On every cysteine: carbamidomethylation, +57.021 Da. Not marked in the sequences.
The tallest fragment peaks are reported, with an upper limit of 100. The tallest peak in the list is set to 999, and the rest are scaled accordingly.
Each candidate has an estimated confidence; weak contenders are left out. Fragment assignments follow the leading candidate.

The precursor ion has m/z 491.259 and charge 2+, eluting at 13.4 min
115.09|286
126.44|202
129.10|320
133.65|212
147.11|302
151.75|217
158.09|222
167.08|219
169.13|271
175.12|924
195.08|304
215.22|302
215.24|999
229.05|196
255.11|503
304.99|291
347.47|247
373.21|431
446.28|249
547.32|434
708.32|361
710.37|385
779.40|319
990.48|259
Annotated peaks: [(175.12, "y1"), (446.28, "y4"), (547.32, "y5"), (710.37, "y6"), (708.32, "b6"), (158.09, "y1-NH3"), (255.11, "b2-NH3"), (373.21, "internal-TTAV")]
Possible identities:
* DRYTTAVR (prob. 0.99)
Elemental formula: C41H68N14O14; Calculated monoisotopic mass: 980.5039 Da; Bond coverage: 5 of 7; Protein: NAD-specific glutamate dehydrogenase (gdh, O53203); Location: 411-418; Measured neutral mass: 980.503 Da

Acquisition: The sample was sourced from Mycobacterium tuberculosis. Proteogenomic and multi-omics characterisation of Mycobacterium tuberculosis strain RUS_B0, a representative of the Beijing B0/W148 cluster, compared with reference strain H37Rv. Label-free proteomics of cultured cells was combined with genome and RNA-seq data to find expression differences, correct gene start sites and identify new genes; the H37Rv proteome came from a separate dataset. Sample details: material: cells; medium: Middlebrook 7H9 with OADC; extract: whole-cell lysate, in-gel trypsin digest. Proteins were cut into peptides with trypsin. Instrument used: Q Exactive.